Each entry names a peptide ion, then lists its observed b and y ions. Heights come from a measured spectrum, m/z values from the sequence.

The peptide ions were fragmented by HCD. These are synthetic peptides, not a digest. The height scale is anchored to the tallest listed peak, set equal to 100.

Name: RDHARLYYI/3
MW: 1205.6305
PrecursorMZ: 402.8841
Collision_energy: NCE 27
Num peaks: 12
132.102 24 y1
205.101 3 b3^2
272.135 7 b2
295.165 5 y2
318.670 16 b5^2
375.212 18 b6^2
409.194 1 b3
456.744 100 b7^2
538.275 57 b8^2
727.414 1 y5
798.451 2 y6
912.480 1 b7

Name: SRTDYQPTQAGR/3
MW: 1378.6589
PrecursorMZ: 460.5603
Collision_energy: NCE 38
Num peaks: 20
175.119 7 y1
216.122 1 y4^2
230.611 1 b4^2
232.140 5 y2
244.140 4 b2
303.178 12 y3
312.143 1 b5^2
315.172 4 y6^2
345.188 2 b3
376.172 1 b6^2
431.236 17 y4
460.215 100 b4
475.222 1 b8^2
518.246 1 y9^2
532.284 17 y5
623.278 28 b5
629.337 51 y6
751.337 13 b6
757.395 1 y7
949.437 1 b8

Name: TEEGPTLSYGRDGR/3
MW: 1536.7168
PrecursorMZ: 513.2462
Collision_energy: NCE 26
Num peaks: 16
231.098 26 b2
232.140 9 y2
280.649 1 y5^2
347.167 1 y3
360.140 3 b3
362.180 1 y6^2
405.696 5 y7^2
417.162 1 b4
462.238 3 y8^2
512.762 4 y9^2
561.289 16 y10^2
589.799 46 y11^2
654.321 100 y12^2
718.842 9 y13^2
723.353 1 y6
810.385 1 y7

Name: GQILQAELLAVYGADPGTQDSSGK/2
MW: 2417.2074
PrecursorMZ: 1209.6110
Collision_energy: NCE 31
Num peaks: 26
147.113 1 y1
186.087 1 b2
204.134 1 y2
291.166 2 y3
299.171 3 b3
378.198 4 y4
412.255 2 b4
493.225 5 y5
611.351 5 b6
621.284 5 y6
722.332 3 y7
740.394 9 b7
779.353 3 y8
853.478 18 b8
876.406 100 y9
966.562 12 b9
991.433 11 y10
1037.599 12 b10
1062.470 5 y11
1119.491 21 y12
1136.667 4 b11
1282.555 26 y13
1381.623 14 y14
1452.660 14 y15
1565.744 7 y16
1678.828 3 y17

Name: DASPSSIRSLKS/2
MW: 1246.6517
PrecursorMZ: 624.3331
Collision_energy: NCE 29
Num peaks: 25
106.050 3 y1
187.071 30 b2
234.145 13 y2
274.103 19 b3
347.229 1 y3
371.156 1 b4
395.743 1 y7^2
434.261 1 y4
439.259 2 y8^2
458.188 1 b5
487.785 100 y9^2
507.764 1 b10^2
531.301 46 y10^2
566.820 15 y11^2
571.812 5 b11^2
590.362 4 y5
703.446 3 y6
790.478 6 y7
814.405 1 b8
877.510 9 y8
901.437 1 b9
974.563 36 y9
1014.521 8 b10
1061.595 5 y10
1142.616 1 b11

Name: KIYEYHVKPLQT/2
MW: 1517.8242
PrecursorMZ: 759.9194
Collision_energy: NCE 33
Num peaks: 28
120.066 15 y1
242.186 26 b2
248.124 57 y2
361.208 6 y3
405.250 21 b3
411.745 5 y7^2
417.711 8 b6^2
458.261 100 y4
493.277 5 y8^2
531.293 9 b8^2
534.292 9 b4
557.798 5 y9^2
579.819 14 b9^2
586.356 97 y5
636.361 10 b10^2
639.330 31 y10^2
685.424 28 y6
695.872 5 y11^2
697.356 23 b5
700.390 13 b11^2
822.483 39 y7
834.414 60 b6
933.483 88 b7
985.547 28 y8
1061.578 30 b8
1114.589 11 y9
1271.715 16 b10
1277.652 27 y10

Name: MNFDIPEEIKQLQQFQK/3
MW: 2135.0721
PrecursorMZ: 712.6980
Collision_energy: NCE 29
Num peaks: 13
147.113 8 y1
246.091 23 b2
422.240 4 y3
508.186 7 b4
678.357 4 y5
758.412 100 y12^2
791.441 5 y6
814.954 18 y13^2
872.467 31 y14^2
919.500 7 y7
946.002 42 y15^2
1003.023 22 y16^2
1047.595 9 y8

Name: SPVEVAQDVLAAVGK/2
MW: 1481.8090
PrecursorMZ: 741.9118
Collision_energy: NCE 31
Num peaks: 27
147.113 8 y1
185.092 51 b2
204.134 45 y2
284.160 51 b3
303.203 25 y3
374.240 30 y4
413.203 100 b4
445.277 30 y5
512.271 39 b5
558.361 22 y6
583.309 13 b6
600.335 2 y12^2
657.429 14 y7
698.396 12 y14^2
711.367 4 b7
772.456 26 y8
826.394 12 b8
900.515 31 y9
925.463 12 b9
971.552 89 y10
1038.547 5 b10
1070.620 48 y11
1109.584 3 b11
1180.621 4 b12
1199.663 44 y12
1279.689 1 b13
1298.731 16 y13